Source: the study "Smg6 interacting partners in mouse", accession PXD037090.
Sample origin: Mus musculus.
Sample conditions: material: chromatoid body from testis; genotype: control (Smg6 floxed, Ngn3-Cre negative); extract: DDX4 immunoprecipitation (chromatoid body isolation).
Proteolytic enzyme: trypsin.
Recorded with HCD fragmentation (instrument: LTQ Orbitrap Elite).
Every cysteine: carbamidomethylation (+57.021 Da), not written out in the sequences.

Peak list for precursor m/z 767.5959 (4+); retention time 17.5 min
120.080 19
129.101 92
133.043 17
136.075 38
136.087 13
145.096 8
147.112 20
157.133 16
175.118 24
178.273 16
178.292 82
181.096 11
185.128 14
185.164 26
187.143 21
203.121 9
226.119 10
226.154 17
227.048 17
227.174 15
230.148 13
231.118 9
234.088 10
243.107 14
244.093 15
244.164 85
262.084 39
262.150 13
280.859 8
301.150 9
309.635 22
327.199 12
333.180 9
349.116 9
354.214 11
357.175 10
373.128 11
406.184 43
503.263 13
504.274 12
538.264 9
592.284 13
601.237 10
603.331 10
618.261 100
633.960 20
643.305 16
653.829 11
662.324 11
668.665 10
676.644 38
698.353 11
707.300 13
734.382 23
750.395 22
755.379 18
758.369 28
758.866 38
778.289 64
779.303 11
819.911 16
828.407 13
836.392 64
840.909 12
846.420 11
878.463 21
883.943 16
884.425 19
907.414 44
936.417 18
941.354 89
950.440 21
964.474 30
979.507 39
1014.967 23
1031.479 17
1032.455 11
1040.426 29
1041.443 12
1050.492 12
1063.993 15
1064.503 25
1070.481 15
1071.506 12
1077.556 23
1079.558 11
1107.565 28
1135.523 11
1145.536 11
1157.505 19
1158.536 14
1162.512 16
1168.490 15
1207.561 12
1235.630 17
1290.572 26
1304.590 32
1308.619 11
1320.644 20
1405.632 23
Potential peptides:
* TCSVNLANKHFVFHDEQVYCPDCAR (90%)
Modified residues: only the fixed ones
Theoretical neutral mass: 3066.3535 Da
Intensity explained: 32%
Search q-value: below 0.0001
Taxon: Mus musculus
Measured neutral mass: 3066.354 Da
Annotated peaks: y5 = 618.26, y7 = 941.35, y6 = 778.29, y3 = 406.18, b2 = 262.08, imm Y = 136.08, b17+++ = 676.64, y8 = 1040.43, b18++ isotope = 1064.50, y1 = 175.12, y5++ = 309.64, b16++ = 950.44, b16+++ = 633.96, imm F = 120.08, imm C(cam) = 133.04, b18++ = 1063.99, y9 = 1168.49, b14++ = 828.41, VNL internal = 327.20, b19++ = 1145.54, a2 = 234.09, y5-NH3 = 601.24, EQV internal = 357.18, SVN internal = 301.15, b3 = 349.12
Probably co-isolated: KTFSYAGFEMQPK (2+), giving y1 = 147.11, b2 = 230.15, y2 = 244.16, y4 = 503.26, y7 = 836.39, b9 = 1031.48, b10 = 1162.51, b11 = 1290.57, y11 = 1304.59, y12 = 1405.63